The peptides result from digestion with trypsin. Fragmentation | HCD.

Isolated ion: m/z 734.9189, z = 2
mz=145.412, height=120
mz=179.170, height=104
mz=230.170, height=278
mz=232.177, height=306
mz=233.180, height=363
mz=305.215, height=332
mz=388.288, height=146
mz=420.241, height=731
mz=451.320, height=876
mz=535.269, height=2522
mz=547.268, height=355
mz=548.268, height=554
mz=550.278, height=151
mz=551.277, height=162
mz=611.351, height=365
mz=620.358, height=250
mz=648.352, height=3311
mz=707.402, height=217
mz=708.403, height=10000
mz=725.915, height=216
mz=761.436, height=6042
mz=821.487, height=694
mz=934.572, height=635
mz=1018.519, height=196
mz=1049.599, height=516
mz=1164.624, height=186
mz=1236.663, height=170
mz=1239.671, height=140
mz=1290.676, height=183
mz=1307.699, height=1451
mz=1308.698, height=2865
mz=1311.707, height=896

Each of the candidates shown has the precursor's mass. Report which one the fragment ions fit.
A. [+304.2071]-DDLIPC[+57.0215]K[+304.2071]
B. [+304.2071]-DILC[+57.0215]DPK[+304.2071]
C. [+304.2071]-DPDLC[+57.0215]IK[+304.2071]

Answer: A, [+304.2071]-DDLIPC[+57.0215]K[+304.2071]. How many b and y ions does each candidate match? 11 for A, 4 for B and 4 for C.

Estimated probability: 99%
Peaks accounted for: y1 451.320; y2 611.351; y3 708.403; y4 821.487; y5 934.572; y6 1049.599; b1 420.241; b2 535.269; b3 648.352; b4 761.436; b6 1018.519; a3 620.358; precursor-H2O^2 725.915; whole tag 305.215